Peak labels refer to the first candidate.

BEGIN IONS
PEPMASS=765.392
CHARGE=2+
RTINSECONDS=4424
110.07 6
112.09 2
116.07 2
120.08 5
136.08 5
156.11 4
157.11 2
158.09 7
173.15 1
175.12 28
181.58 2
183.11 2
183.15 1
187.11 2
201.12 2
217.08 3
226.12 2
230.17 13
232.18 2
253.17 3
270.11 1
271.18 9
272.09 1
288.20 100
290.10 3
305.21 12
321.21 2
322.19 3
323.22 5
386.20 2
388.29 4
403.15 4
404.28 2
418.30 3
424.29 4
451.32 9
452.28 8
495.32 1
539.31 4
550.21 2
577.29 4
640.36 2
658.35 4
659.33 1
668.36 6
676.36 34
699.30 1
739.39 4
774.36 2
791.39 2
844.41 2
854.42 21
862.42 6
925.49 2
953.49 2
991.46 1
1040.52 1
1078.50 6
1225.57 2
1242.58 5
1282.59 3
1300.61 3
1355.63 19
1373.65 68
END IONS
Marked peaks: 175.12 (y1 +R); 288.20 (y2 +L); 577.29 (y5 +SSD); 676.36 (y6 +V); 791.39 (y7 +D); 862.42 (y8 +A); 991.46 (y9 +E); 1078.50 (y10 +S); 452.28 (b1 +(tmtpro)-F); 539.31 (b2 +S); 668.36 (b3 +E); 739.39 (b4 +A); 854.42 (b5 +D); 953.49 (b6 +V); 1040.52 (b7 +S); 1242.58 (b9 +SD); 157.11 (y1-H2O); 158.09 (y1-NH3); 271.18 (y2-NH3); 386.20 (y3-NH3); 658.35 (y6-H2O); 659.33 (y6-NH3); 774.36 (y7-NH3); 844.41 (y8-H2O); 424.29 (a1); 640.36 (a3); 925.49 (a6); 187.11 (internal VS); 217.08 (internal SE); 272.09 (internal SSD-H2O); 290.10 (internal SSD); 403.15 (internal SEAD); 112.09 (imm. R-NH3); 120.08 (imm. F); 305.21 (whole tag)
Proposed sequence: (tmtpro)-FSEADVSSDLR
Probability correct: 0.99
Other candidates: none
PTMs: a TMTpro tag on the N-terminus | Theoretical neutral mass: 1528.7694 Da | Cleavages seen: 9 of 10 | Organism: Mus musculus | Precursor neutral mass: 1528.769 Da

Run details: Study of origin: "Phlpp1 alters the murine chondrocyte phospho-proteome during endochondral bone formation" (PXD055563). This one is from Mus musculus. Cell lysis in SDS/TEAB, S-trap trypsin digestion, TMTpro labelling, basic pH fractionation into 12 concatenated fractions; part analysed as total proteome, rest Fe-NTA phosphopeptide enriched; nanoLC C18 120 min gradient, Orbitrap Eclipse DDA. Recorded for this sample: material: chondrocytes; extract: total protein (unenriched); fraction: 05. Digestion of the proteins employed trypsin.